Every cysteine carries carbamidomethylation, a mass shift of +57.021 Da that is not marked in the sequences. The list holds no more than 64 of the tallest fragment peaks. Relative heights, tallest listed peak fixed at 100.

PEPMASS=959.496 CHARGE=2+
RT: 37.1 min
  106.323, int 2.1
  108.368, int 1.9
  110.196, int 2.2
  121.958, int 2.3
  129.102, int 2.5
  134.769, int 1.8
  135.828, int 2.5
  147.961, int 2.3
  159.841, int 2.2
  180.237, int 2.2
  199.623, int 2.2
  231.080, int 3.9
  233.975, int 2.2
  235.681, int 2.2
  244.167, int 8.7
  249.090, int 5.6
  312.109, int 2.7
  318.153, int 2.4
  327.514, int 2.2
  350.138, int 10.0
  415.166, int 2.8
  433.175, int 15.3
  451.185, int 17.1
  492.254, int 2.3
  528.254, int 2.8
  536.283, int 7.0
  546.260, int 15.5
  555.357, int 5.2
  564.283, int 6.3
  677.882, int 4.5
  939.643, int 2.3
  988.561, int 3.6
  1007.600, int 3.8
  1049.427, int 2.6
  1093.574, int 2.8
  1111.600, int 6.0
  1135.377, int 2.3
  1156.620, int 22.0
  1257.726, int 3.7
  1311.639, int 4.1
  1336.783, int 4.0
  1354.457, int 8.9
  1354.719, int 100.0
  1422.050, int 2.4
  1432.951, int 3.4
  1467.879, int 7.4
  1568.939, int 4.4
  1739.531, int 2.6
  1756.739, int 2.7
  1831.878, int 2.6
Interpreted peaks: 244.167 y2+ | 1156.620 y12+ | 1354.719 y14+ | 350.138 b3+ | 451.185 b4+ | 129.102 y1-H2O+ | 433.175 b4-H2O+ | 546.260 b5-H2O+ | 231.080 int TM(ox)-H2O | 249.090 int TM(ox)
ID: TTM(ox)TLPTPATSGTSPTLPK
Certainty: 0.85
Close rivals: other (prob. 0.15)
Modified residues: oxidation on M3; Elemental formula: C82H140N20O30S; Theoretical neutral mass: 1916.9765 Da; Explained intensity: 60%; Bond coverage: 5 of 18; Protein match: Mucin-6 (MUC6, Q6W4X9); Residues: 1327-1345

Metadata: The sample is from Homo sapiens. The protein sample was treated with trypsin for digestion. Fragmented using HCD.